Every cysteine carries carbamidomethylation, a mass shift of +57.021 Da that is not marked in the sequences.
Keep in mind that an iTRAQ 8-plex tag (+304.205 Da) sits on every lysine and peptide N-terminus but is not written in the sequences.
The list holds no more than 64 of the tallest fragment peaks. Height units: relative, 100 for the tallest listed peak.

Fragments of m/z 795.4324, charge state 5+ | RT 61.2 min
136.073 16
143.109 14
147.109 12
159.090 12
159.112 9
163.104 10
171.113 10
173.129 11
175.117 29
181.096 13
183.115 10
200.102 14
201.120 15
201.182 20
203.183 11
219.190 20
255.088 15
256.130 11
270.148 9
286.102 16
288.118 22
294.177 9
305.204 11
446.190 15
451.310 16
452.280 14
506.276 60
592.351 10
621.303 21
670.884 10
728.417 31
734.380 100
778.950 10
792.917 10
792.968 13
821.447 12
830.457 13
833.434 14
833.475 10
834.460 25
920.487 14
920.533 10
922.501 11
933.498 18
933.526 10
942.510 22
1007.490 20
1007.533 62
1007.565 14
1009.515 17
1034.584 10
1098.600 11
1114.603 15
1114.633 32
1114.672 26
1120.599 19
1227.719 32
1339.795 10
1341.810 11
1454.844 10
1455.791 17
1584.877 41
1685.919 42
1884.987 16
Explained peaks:
- y1, 175.117
- y4, 506.276
- y5, 621.303
- y6, 734.380
- y8, 920.487
- y10, 1120.599
- b1, 452.280
- b4, 1114.633
- b5, 1227.719
- b7++, 728.417
- b8, 1584.877
- b9, 1685.919
- b11++, 942.510
- b13++, 1034.584
- b14++, 1098.600
- b9-H2O++, 834.460
- b11-H2O++, 933.498
- int(AQ), 200.102
- int(SEA), 288.118
Best match: FKDDLIDETPTLAQVLSSEAAISSVLDMSIR, very strong, 99%
PTMs: only the fixed ones; Molecular formula: C160[13C]14H290N42[15N]2O58S; Monoisotopic mass: 3972.1227 Da; Precursor error: +0.7 ppm; Intensity explained: 47%; Bonds covered: 15 of 30; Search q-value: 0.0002

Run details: Source species: Arachis hypogaea. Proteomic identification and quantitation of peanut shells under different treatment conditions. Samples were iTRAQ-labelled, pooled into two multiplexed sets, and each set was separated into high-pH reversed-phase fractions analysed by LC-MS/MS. The sample: run type: fraction series; material: shell; extract: high-pH reversed-phase peptide fraction; itraq channels: mixed treatment conditions. Digestion of the proteins employed trypsin. Mass spectrometer: TripleTOF 5600.